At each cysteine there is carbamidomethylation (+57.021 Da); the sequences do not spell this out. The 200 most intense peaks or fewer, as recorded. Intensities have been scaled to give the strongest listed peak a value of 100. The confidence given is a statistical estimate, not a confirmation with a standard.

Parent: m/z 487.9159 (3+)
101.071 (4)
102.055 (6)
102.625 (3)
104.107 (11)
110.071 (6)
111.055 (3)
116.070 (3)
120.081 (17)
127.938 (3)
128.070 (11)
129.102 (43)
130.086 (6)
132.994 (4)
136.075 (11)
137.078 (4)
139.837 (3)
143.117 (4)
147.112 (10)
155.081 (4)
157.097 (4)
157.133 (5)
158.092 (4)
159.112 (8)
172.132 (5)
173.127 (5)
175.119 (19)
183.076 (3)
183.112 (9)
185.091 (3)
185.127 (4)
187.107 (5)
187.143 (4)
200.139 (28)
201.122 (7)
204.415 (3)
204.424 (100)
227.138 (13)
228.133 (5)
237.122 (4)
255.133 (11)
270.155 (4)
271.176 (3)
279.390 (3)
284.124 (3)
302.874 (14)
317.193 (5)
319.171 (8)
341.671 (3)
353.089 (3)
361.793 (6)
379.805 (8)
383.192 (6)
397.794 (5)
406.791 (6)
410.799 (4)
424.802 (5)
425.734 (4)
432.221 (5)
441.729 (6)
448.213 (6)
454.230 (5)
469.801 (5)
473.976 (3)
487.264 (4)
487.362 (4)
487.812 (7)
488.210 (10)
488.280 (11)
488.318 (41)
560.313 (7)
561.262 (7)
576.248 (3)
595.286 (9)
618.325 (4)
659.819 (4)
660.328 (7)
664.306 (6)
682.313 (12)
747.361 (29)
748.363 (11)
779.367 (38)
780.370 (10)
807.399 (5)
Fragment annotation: 175.119 y1 +R, 319.171 y3 +SG, 448.213 y4 +E, 595.286 y5 +F, 682.313 y6 +S, 779.367 y7 +P, 255.133 b2 +[Delta:H(2)C(2)]-VE, 383.192 b3 +Q, 454.230 b4 +A, 158.092 y1-NH3, 664.306 y6-H2O, 659.819 y12-H2O++, 237.122 b2-H2O, 227.138 a2, 101.071 imm Q, 102.055 imm E, 120.081 imm F, 780.370 y7 M+1
Candidate: [Delta:H(2)C(2)]-VEQATKPSFESGR (0.90)
Error: -0.1 ppm; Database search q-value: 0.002; Observed mass: 1460.726 Da; Order not shown by the fragments: V1-E2, T5-K6, S11-G12

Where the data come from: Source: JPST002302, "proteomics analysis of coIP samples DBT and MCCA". The material is from Mus musculus. Experimental condition: genotype: wild type; treatment: IgG control pull-down. The peptides come from proteins digested with trypsin. Data were collected with HCD fragmentation on Q Exactive.